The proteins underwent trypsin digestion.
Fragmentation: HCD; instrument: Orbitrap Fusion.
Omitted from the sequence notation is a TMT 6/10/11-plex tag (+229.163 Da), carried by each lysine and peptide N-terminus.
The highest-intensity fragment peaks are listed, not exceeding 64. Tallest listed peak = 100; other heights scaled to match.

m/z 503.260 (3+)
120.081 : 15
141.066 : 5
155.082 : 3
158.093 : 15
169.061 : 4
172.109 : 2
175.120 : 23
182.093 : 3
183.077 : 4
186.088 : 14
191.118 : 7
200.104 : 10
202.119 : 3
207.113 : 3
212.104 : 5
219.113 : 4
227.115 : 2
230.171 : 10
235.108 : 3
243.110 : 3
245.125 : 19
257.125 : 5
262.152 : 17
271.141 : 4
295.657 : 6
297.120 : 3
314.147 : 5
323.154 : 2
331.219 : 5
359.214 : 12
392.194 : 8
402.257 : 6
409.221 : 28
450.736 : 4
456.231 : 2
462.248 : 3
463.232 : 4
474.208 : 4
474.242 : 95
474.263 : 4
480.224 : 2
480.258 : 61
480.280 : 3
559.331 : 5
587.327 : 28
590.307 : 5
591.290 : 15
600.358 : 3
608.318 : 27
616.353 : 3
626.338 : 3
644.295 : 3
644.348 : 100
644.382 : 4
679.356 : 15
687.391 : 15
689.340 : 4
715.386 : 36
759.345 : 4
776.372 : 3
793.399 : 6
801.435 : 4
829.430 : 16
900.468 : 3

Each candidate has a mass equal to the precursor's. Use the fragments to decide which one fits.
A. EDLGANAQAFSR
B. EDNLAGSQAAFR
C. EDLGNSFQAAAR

Answer: A
Matches among the b and y ions: 14 for A, 5 for B and 5 for C.

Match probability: 0.99
Identified fragments:
m/z 175.120: y1
m/z 262.152: y2
m/z 409.221: y3
m/z 480.258: y4
m/z 608.318: y5
m/z 679.356: y6
m/z 793.399: y7
m/z 359.214: b1
m/z 474.242: b2
m/z 587.327: b3
m/z 644.348: b4
m/z 715.386: b5
m/z 829.430: b6
m/z 900.468: b7
m/z 158.093: y1-17
m/z 245.125: y2-17
m/z 392.194: y3-17
m/z 462.248: y4-18
m/z 463.232: y4-17
m/z 590.307: y5-18
m/z 591.290: y5-17
m/z 295.657: y5-18(2+)
m/z 776.372: y7-17
m/z 456.231: b2-18
m/z 626.338: b4-18
m/z 331.219: a1
m/z 559.331: a3
m/z 616.353: a4
m/z 687.391: a5
m/z 801.435: a6
m/z 172.109: internal-AQ-28
m/z 186.088: internal-AN
m/z 191.118: internal-AF-28
m/z 200.104: internal-AQ
m/z 207.113: internal-FS-28
m/z 219.113: internal-AF
m/z 235.108: internal-FS
m/z 243.110: internal-GAN
m/z 257.125: internal-ANA
m/z 271.141: internal-AQA
m/z 314.147: internal-NAQ
m/z 120.081: imm. F
m/z 230.171: tag ion